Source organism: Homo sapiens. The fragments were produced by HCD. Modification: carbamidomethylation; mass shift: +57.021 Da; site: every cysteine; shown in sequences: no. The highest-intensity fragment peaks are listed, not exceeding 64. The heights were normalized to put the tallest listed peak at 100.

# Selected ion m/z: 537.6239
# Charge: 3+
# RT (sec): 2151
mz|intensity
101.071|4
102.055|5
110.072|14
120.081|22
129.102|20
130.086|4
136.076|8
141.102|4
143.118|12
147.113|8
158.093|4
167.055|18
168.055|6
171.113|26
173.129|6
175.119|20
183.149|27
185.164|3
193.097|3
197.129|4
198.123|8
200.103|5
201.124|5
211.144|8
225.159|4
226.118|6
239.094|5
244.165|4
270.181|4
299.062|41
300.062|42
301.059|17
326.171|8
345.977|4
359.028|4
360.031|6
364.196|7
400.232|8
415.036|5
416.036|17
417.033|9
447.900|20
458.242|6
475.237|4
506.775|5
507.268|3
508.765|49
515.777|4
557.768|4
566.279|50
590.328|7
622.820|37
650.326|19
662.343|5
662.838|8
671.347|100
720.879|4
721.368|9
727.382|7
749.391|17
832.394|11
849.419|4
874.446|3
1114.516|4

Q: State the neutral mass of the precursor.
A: Using (m/z − 1.00728) × 3, the mass is 1609.850 Da.

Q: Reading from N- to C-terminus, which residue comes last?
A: Arginine [R].

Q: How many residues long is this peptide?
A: It contains 16 residues.

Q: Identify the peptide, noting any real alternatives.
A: IGVPLDTGTSNRPGAR
Chance of being right: 99%
Other candidates: none found

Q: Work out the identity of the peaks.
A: 143.12: a2, 158.09: y1-NH3, 171.11: b2, 175.12: y1, 183.15: int PL-CO, 197.13: int VP, 211.14: int PL, 226.12: int PGA, 270.18: b3, 326.17: int PLD, 400.23: y4, 447.90: y13³⁺, 458.24: y9²⁺, 508.77: y10²⁺, 557.77: y11-NH3²⁺, 566.28: y11²⁺, 622.82: y12²⁺, 662.34: y13-H2O²⁺, 662.84: y13-NH3²⁺, 671.35: y13²⁺, 720.88: y14²⁺, 749.39: y15²⁺, 1114.52: y11-NH3